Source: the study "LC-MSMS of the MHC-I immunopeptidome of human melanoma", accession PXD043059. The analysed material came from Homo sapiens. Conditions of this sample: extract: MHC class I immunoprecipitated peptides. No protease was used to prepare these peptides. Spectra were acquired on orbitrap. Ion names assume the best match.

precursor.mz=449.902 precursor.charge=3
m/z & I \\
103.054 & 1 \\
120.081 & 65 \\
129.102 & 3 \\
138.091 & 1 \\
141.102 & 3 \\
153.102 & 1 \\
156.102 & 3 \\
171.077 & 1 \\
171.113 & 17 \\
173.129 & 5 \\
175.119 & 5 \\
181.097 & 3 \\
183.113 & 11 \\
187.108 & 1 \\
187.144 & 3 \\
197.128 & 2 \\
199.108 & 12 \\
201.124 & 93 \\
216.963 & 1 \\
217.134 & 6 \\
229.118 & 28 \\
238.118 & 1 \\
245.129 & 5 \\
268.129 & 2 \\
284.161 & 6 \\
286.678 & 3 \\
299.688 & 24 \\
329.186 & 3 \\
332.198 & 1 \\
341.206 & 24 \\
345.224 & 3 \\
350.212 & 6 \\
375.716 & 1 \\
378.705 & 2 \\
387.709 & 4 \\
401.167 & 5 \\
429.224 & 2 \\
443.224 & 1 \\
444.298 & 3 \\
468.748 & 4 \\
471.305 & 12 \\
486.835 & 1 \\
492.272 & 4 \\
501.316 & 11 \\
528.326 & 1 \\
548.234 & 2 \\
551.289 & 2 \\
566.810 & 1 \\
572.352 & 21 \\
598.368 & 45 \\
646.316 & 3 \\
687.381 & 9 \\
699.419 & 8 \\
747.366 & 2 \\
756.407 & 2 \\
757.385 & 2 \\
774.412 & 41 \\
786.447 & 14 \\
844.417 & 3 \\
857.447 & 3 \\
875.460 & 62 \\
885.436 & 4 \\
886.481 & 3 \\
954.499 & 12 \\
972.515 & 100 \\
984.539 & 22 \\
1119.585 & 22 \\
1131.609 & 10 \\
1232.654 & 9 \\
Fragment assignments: 120.081 -> Imm-F, 129.102 -> y1-H2O, 171.113 -> int(PT-CO), 181.097 -> int(PT-H2O), 199.108 -> int(PT), 201.124 -> a2, 217.134 -> int(FP-CO), 229.118 -> b2, 245.129 -> int(FP), 286.678 -> y5++, 378.705 -> y7-H2O++, 387.709 -> y7++, 401.167 -> int(PTSD), 429.224 -> y8-H2O++, 471.305 -> y4, 551.289 -> y10-H2O++, 572.352 -> y5, 687.381 -> y6, 756.407 -> y7-H2O, 757.385 -> y7-NH3, 774.412 -> y7, 857.447 -> y8-H2O, 875.460 -> y8, 954.499 -> y9-H2O, 972.515 -> y9, 1119.585 -> y10, 1232.654 -> y11
Assignment: DLFPTSDTPRAK
P(correct): 99%
Calculated monoisotopic mass: 1346.6830 Da
Share of listed intensity explained: 68%
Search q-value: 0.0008
Source protein: RNA polymerase II-associated protein 3 (RPAP3, Q9H6T3)
Location: 484-495
Taxon: Homo sapiens
Residues the ladder does not order: P9-K12